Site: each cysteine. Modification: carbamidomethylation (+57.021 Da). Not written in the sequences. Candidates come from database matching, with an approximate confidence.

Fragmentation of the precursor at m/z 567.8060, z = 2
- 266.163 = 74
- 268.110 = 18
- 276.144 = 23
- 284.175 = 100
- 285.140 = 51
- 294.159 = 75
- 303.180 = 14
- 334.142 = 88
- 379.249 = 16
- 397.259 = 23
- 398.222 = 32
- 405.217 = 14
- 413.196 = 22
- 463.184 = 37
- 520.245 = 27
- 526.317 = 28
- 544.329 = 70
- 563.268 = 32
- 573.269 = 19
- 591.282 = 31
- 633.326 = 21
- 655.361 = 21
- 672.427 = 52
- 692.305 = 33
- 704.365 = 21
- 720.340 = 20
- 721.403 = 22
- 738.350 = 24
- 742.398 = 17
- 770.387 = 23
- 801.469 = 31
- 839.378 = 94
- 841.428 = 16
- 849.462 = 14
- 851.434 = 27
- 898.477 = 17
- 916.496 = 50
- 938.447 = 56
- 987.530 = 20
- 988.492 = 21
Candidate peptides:
* FADEKFIHK (confidence 0.99)
Modified residues: none
Chemical formula: C54H79N13O14
Monoisotopic mass: 1133.5869 Da
Mass error: +9.2 ppm
Explained intensity: 59%
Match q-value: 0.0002
Taxon: Hordeum vulgare
Peak assignments:
y2	284.175
y3	397.259
y4	544.329
y5	672.427
y6	801.469
y7	916.496
y8	987.530
b3	334.142
b4	463.184
b5	591.282
b6	738.350
b7	851.434
b8	988.492
y2-H2O	266.163
y3-H2O	379.249
y4-H2O	526.317
y7-H2O	898.477
b5-H2O	573.269
b6-H2O	720.340
internal-FIH	398.222
internal-EKF	405.217
internal-DEKF	520.245

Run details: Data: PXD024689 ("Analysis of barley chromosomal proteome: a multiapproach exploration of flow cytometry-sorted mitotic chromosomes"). Taxonomy: Hordeum vulgare. Experimental condition: strain: Morex. The peptides come from proteins digested with trypsin. The mass spectrometer was maXis.